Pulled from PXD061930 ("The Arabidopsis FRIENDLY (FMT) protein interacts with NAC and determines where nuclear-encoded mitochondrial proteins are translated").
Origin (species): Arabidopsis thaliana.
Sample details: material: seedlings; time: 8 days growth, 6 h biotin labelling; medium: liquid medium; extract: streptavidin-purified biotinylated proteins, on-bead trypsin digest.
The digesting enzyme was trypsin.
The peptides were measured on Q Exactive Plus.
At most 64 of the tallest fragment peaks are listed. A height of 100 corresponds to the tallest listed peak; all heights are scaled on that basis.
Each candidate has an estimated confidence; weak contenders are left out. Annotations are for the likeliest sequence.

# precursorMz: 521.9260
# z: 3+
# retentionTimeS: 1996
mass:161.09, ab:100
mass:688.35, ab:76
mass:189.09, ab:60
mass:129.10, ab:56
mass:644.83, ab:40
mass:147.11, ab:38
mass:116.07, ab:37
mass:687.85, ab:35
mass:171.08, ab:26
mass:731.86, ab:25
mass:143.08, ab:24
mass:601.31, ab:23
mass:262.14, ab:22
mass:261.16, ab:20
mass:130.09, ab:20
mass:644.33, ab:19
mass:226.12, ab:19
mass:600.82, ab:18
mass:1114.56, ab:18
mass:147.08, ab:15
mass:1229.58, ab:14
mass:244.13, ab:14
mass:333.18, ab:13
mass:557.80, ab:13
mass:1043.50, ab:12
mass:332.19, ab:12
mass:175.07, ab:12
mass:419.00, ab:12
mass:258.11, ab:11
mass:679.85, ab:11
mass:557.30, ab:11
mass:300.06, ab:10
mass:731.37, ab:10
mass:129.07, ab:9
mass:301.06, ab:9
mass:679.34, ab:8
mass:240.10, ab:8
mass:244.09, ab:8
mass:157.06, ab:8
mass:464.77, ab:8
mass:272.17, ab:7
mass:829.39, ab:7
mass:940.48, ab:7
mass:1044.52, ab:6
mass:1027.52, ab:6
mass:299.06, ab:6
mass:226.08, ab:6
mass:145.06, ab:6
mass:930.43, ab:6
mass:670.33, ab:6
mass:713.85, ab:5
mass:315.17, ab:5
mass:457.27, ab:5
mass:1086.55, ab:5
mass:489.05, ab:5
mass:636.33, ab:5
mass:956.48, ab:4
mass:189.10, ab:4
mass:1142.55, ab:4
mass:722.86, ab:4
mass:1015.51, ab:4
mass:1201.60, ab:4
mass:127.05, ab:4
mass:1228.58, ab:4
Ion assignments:
m/z 129.10: y1-H2O
m/z 130.09: y1-NH3
m/z 147.08: int(SS-CO)
m/z 147.11: y1
m/z 157.06: int(SS-H2O)
m/z 161.09: a2
m/z 171.08: b2-H2O
m/z 175.07: int(SS)
m/z 189.09: b2
m/z 226.12: int(PQ)
m/z 244.13: y2-H2O
m/z 258.11: b3-H2O
m/z 262.14: y2
m/z 315.17: y3-H2O
m/z 333.18: y3
m/z 464.77: y8++
m/z 557.80: y10++
m/z 601.31: y11++
m/z 636.33: y12-NH3++
m/z 644.83: y12++
m/z 679.34: y13-H2O++
m/z 679.85: y13-H2O++ isotope
m/z 688.35: y13++
m/z 722.86: y14-H2O++
m/z 731.86: y14++
m/z 1201.60: y11
Possible sequences:
1) TSSSSADRPQTLAN[Deamidated]K [0.60]
2) TSSSSADRPQ[Deamidated]TLANK [0.20]
3) none of these [0.20]
Observed mass: 1562.756 Da